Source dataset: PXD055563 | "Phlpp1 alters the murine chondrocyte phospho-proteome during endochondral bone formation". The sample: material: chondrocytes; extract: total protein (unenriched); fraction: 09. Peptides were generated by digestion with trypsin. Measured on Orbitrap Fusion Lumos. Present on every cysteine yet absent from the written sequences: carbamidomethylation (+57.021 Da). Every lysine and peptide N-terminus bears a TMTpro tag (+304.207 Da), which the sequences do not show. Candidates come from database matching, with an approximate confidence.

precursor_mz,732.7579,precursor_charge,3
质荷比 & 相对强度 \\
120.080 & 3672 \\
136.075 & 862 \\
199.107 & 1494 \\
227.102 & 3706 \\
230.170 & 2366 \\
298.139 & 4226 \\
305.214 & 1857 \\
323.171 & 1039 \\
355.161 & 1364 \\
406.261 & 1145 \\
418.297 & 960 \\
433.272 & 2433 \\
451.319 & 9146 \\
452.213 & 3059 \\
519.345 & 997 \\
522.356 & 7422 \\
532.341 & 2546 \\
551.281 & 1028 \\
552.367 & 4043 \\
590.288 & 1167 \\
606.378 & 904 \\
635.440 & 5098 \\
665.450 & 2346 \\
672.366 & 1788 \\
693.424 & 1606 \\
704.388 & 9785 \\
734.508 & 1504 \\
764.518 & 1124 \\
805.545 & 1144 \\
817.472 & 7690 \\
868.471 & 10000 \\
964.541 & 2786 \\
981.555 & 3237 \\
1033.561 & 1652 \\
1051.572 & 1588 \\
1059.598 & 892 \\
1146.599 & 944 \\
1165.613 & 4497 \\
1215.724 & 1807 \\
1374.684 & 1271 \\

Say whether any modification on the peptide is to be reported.
No, nothing to report.

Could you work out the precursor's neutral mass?
2195.252 Da. Working: subtract the proton mass 1.00728 from the m/z, then multiply by 3.

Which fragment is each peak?
451.319 (y1); 522.356 (y2); 635.440 (y3); 734.508 (y4); 805.545 (y5); 433.272 (b1); 532.341 (b2); 704.388 (b4); 817.472 (b5); 964.541 (b6); 1051.572 (b7); 1165.613 (b8); 1033.561 (b7-H2O); 1374.684 (b10-NH3); 199.107 (int PE-CO); 227.102 (int PE); 298.139 (int PEA); 120.080 (imm. F); 305.214 (tag ion)

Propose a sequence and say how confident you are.
QVGDIFSNPEAVLAK [99%]

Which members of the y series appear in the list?
y1, y2, y3, y4 and y5.